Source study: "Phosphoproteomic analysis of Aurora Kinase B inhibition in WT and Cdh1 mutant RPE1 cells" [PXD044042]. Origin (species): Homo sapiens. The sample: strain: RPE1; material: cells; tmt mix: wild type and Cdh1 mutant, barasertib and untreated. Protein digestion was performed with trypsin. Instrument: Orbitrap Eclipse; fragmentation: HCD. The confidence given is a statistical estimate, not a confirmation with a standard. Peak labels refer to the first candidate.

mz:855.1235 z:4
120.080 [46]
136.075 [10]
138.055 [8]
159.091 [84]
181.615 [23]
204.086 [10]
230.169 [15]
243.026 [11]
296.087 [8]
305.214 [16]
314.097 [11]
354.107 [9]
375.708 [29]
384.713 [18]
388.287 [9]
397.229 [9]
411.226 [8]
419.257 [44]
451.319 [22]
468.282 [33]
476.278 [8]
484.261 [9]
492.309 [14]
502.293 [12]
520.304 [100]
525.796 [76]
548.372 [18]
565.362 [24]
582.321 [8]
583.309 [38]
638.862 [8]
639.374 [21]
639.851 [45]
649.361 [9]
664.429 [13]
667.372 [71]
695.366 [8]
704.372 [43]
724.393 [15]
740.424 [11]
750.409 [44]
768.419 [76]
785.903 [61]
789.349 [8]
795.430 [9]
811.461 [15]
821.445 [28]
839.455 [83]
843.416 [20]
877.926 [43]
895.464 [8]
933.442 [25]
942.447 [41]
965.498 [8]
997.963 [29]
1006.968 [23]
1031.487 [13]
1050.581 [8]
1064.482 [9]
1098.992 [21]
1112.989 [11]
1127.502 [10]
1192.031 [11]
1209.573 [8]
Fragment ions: 120.080 (immonium F); 136.075 (immonium Y); 159.091 (immonium W); 305.214 (tag ion); 419.257 (b1+); 451.319 (y1+); 468.282 (y5++); 492.309 (a2+); 502.293 (b2-H2O+); 520.304 (b2+); 525.796 (y6++); 565.362 (y2+); 583.309 (y7++); 639.374 (a3+); 639.851 (y8++); 649.361 (b3-H2O+); 664.429 (y3+); 667.372 (b3+); 695.366 (y9-H2O++); 704.372 (y9++); 740.424 (a4+); 750.409 (b4-H2O+); 768.419 (b4+); 785.903 (y10++); 811.461 (a5+); 821.445 (b5-H2O+); 839.455 (b5+); 843.416 (y11++); 877.926 (y12-H3PO4++); 942.447 (y13-H3PO4++); 1006.968 (y14-H3PO4++); 1050.581 (y6+); 1064.482 (y15-H3PO4++); 1209.573 (b8-H3PO4+)
Candidates, best first:
* [TMTpro]-NTFTAWS[Phospho]DEES[Phospho]DYEIDDRDVNK[TMTpro] - 0.99
Molecular formula: C128[13C]14H213N31[15N]4O58P2
Backbone bonds with an ion: 15 of 21
Protein: La-related protein 1 (LARP1, Q6PKG0)
Residues: 621-642
Organism: Homo sapiens
Precursor neutral mass: 3416.465 Da
Residues the ladder does not order: W6-S11, R18-D19